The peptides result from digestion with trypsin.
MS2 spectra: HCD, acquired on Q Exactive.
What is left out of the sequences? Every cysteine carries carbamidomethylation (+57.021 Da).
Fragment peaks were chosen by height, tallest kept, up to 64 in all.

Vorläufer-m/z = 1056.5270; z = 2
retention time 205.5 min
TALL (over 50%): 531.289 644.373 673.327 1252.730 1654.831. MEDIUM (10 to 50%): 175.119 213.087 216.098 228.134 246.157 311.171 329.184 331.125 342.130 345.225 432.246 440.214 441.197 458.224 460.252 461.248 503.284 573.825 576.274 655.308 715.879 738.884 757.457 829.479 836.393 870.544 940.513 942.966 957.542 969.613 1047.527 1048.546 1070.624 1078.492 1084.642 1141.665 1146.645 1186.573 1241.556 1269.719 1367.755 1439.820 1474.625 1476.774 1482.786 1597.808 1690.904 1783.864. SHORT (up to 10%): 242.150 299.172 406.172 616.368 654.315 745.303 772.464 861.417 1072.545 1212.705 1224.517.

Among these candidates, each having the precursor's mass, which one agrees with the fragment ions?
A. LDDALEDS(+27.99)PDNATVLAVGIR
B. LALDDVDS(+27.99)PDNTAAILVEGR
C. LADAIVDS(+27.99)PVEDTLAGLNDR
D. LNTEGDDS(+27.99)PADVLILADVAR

D, i.e. LNTEGDDS(+27.99)PADVLILADVAR. b and y ions matched in the spectrum: 2 for A, 3 for B, 1 for C and 21 for D.

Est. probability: 90%
Peak assignments: 175.119 y1; 246.157 y2; 345.225 y3; 460.252 y4; 531.289 y5; 644.373 y6; 757.457 y7; 870.544 y8; 969.613 y9; 1084.642 y10; 1252.730 y12; 1367.755 y13; 1482.786 y14; 1597.808 y15; 1654.831 y16; 1783.864 y17; 942.966 y18^2; 228.134 b2; 329.184 b3; 458.224 b4; 745.303 b7; 311.171 b3-H2O; 440.214 b4-H2O; 441.197 b4-NH3; 1224.517 b12-H2O; 1047.527 precursor-H2O^2; 213.087 S(+27.99)P internal; 216.098 NT internal